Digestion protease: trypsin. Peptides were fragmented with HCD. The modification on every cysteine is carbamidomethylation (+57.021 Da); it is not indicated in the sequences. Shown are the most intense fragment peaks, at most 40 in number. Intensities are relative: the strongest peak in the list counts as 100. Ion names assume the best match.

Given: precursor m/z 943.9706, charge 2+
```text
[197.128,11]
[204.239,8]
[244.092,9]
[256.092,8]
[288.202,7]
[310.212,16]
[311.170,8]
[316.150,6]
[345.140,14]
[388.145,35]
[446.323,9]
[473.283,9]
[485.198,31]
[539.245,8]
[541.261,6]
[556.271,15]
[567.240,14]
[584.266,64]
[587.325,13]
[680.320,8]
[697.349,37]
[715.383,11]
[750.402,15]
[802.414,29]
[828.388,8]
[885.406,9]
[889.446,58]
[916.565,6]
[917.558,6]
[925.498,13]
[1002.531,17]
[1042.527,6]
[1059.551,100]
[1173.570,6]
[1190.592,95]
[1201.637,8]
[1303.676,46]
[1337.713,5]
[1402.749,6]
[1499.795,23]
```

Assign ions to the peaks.
288.20: y2, 473.28: y4, 587.33: y5, 715.38: y6, 802.41: y7, 889.45: y8, 1002.53: y9, 1059.55: y10, 1190.59: y11, 1303.68: y12, 1402.75: y13, 1499.80: y14, 750.40: y14++, 388.15: b3, 485.20: b4, 584.27: b5, 697.35: b6, 828.39: b7, 885.41: b8, 1042.53: y10-NH3, 1173.57: y11-NH3, 256.09: b2-H2O, 567.24: b5-NH3, 680.32: b6-NH3, 556.27: a5, 197.13: internal-PV, 244.09: internal-EN, 310.21: internal-PVI, 311.17: internal-NPV

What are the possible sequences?
(carb)-TENPVIMGLSSQNGQLR (confidence 99%)